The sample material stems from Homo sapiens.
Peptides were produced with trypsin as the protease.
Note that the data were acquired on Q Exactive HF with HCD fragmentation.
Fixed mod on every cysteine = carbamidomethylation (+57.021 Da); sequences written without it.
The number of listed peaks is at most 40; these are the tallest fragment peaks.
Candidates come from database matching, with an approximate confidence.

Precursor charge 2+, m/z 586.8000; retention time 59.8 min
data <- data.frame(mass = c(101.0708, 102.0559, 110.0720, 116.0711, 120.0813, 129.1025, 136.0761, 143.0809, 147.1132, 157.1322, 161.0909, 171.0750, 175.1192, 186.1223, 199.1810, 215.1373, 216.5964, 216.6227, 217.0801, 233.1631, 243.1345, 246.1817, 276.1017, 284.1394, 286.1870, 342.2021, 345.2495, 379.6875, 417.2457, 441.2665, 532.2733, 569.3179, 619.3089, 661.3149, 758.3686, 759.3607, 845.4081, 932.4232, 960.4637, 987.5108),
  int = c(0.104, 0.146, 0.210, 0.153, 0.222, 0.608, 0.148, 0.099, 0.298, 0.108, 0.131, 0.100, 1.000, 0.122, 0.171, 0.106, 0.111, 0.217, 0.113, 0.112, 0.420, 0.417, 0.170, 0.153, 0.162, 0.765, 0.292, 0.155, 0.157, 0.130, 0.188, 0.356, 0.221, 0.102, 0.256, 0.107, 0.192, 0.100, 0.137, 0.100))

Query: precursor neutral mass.
1171.585 Da, found by subtracting 1.00728 from the m/z and multiplying the difference by 2.

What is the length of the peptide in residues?
Length: 11 residues.

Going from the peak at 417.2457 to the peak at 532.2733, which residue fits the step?
Difference 115.0276, in line with aspartate (D) (residue mass 115.0269).

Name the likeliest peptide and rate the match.
  AAGKSPEDLER, 0.99

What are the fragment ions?
y1 at 175.1192; y6 at 758.3686; y7 at 845.4081; y4 at 532.2733; y3 at 417.2457; y6++ at 379.6875; imm E at 102.0559; y5 at 661.3149; b2 at 143.0809

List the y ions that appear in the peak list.
y1, y3, y4, y5, y6 and y7.